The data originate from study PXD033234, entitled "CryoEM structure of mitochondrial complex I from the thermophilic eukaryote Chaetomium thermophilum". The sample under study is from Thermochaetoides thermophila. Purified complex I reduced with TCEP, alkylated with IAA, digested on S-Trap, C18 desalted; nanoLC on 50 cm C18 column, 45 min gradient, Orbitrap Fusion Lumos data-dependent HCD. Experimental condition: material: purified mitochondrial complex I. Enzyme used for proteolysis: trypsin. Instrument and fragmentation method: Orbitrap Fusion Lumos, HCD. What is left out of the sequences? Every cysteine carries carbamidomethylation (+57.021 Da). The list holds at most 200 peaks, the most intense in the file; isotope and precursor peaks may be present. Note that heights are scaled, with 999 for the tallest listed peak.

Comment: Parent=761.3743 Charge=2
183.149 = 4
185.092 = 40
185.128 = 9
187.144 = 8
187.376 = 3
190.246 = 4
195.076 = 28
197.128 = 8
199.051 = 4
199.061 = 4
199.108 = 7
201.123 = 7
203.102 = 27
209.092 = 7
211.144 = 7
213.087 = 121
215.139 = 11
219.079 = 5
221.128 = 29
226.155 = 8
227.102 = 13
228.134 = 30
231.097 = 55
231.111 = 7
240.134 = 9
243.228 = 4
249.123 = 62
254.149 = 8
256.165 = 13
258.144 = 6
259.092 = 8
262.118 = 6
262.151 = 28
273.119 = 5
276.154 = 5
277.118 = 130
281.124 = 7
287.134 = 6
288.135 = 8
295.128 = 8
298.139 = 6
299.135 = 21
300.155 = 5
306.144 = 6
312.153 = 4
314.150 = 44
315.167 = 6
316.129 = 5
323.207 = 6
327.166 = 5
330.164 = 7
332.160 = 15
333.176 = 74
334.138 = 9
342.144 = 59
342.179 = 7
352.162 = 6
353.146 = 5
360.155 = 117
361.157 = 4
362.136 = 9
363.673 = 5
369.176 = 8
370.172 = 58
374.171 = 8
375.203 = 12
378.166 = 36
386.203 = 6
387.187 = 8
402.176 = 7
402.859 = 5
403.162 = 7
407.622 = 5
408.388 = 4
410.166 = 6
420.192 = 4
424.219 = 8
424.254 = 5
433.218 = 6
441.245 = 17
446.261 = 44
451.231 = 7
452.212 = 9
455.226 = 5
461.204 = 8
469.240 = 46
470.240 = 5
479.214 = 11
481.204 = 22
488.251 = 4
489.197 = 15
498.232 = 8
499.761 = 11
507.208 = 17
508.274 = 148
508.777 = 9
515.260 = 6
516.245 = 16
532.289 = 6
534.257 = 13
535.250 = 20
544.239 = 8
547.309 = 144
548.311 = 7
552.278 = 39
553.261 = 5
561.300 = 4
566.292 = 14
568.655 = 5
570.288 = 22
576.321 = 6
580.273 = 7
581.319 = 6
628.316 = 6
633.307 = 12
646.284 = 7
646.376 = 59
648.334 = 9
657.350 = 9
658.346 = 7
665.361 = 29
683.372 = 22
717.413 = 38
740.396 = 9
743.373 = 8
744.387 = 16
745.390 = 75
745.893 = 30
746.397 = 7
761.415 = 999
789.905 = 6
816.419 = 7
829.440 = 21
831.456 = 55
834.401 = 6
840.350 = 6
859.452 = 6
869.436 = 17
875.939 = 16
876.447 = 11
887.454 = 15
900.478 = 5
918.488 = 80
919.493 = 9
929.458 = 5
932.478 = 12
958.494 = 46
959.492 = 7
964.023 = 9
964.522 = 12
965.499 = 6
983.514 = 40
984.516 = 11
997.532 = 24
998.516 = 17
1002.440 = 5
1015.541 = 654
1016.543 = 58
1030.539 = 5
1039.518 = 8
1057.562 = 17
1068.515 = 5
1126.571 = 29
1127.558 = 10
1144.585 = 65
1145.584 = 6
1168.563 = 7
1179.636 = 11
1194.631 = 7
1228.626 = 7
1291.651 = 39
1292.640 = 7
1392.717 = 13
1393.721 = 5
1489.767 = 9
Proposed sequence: ETFEPSNAVTIGEK
Probability correct: 0.99
PTMs: none
Molecular formula: C66H104N16O25
Monoisotopic mass: 1520.7359 Da
Explained intensity: 52%
Bonds covered: 11 of 13
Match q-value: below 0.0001
Observed mass: 1520.734 Da
Order not shown by the fragments: E1-T2, E13-K14
Interpreted peaks:
  1015.541 y10
  508.274 y10²⁺
  547.309 y5
  277.118 int. FE
  213.087 b2-H2O
  360.155 b3-H2O
  918.488 y9
  333.176 y3
  1144.585 y11
  249.123 int. TF
  646.376 y6
  370.172 int. PSNA
  1016.543 y10 13C
  231.097 b2
  831.456 y8
  469.240 int. PSNAV
  446.261 y4
  185.092 int. PS
  1291.651 y12
  717.413 y7
  378.166 b3
  221.128 int. TF-CO
  1126.571 y11-H2O
  203.102 a2
  997.532 y10-H2O
  570.288 int. PSNAVT
  299.135 int. PSN
  507.208 b4
  998.516 y10-NH3
  489.197 b4-H2O
  227.102 int. EP
  499.761 y10-NH3²⁺
  479.214 a4
  215.139 int. TI
  1127.558 y11-NH3
  919.493 y9 13C
  508.777 y10²⁺ 13C
  374.171 int. FEP
  197.128 int. TI-H2O
  187.144 int. TI-CO
  461.204 int. FEPS
  548.311 y5 13C
  201.123 int. VT
  209.092 int. EP-H2O
  451.231 y9-NH3²⁺
  231.111 int. TF-H2O
  199.108 int. EP-CO
  281.124 int. PSN-H2O
  258.144 y2-H2O
  315.167 y3-H2O
  1145.584 y11 13C
  386.203 int. NAVT
  900.478 y9-H2O
  276.154 y2
  300.155 int. IGE
  273.119 int. SNA
  470.240 int. PSNAV 13C
  361.157 b3-H2O 13C
Looks chimeric with: KPSTTLSGGPGPVLSSSPPTHVAAAPISADSR (4+), giving b2 226.155, y2 262.151, y5 535.250, y6 648.334, y8 816.419, b9 829.440, y9 887.454, y10 958.494, b11 983.514, y11 1057.562, b13 1179.636, y14 1392.717, y15 1489.767